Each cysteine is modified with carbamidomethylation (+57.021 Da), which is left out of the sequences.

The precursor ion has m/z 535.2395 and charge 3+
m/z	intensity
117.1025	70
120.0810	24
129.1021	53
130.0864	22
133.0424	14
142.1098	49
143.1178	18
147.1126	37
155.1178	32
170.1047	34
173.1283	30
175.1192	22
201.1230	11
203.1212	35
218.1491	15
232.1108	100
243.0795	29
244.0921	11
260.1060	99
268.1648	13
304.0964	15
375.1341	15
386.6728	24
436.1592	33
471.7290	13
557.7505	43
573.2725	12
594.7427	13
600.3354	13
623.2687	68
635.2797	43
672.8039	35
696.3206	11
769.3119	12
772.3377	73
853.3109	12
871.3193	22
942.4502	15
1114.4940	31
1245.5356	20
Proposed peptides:
- VCVMGDAVHCEQAK 0.99
Modified residues: only the fixed ones
Formula: C64H106N20O22S3
Precursor mass error: +0.9 ppm
Explained intensity: 61%
Bond coverage: 8 of 13
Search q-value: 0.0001
Measured neutral mass: 1602.697 Da
Residues whose order the peaks leave open: V1-C2, G5-D6, A7-V8, C10-Q12
Fragment matches:
* 147.1126 = y1
* 218.1491 = y2
* 635.2797 = y5
* 772.3377 = y6
* 386.6728 = y6(2+)
* 942.4502 = y8
* 471.7290 = y8(2+)
* 1114.4940 = y10
* 557.7505 = y10(2+)
* 1245.5356 = y11
* 623.2687 = y11(2+)
* 672.8039 = y12(2+)
* 260.1060 = b2
* 129.1021 = y1-H2O
* 130.0864 = y1-NH3
* 201.1230 = y2-NH3
* 232.1108 = a2
* 244.0921 = internal GDA
* 304.0964 = internal MGD
* 375.1341 = internal MGDA
* 133.0424 = imm(C(cam))

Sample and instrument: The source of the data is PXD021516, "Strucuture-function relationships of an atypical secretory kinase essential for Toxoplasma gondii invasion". The sample derives from Toxoplasma gondii GT1. Proteins were digested with trypsin. What were the spectra measured on? Q Exactive Plus.